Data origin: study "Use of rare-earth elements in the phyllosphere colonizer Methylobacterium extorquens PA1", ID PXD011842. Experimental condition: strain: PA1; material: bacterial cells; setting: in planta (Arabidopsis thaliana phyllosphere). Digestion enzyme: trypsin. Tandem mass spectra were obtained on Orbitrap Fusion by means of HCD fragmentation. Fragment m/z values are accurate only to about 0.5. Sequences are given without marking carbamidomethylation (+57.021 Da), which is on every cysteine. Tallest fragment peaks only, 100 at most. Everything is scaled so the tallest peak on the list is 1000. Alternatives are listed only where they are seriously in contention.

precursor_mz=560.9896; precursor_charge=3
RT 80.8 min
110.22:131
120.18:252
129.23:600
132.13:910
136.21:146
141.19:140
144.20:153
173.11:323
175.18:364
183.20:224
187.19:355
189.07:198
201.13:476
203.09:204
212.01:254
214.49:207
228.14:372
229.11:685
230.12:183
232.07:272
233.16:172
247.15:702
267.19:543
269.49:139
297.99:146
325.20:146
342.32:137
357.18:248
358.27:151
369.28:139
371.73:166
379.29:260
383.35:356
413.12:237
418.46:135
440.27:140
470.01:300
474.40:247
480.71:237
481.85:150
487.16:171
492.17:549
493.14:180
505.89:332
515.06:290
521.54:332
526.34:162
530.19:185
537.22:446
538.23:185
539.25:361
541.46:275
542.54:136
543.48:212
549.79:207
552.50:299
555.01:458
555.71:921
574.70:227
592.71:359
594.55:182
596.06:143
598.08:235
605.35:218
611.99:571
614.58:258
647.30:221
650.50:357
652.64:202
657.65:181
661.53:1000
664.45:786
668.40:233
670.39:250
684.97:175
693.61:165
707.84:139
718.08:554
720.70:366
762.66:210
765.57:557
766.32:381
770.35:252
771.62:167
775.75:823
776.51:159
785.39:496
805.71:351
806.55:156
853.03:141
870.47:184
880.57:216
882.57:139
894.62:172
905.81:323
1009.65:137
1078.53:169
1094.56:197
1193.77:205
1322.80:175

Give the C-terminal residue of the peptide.
L/I, that is, leucine or isoleucine.

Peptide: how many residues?
Residues: 15.

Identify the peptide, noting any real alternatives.
VKEALEDPARLVLDL
Confidence: 99%

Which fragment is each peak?
b12++ 661.53; y1 132.13; b14++ 775.75; y2 247.15; b11++ 611.99; b13++ 718.08; b7 785.39; b2 228.14; b5 541.46; b6 670.39; b3 357.18; b8 882.57

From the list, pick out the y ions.
y1 and y2.

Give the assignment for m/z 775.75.
Peak m/z 775.75 -> b14++: the first 14 residues (VKEALEDPARLVLD), charge 2+.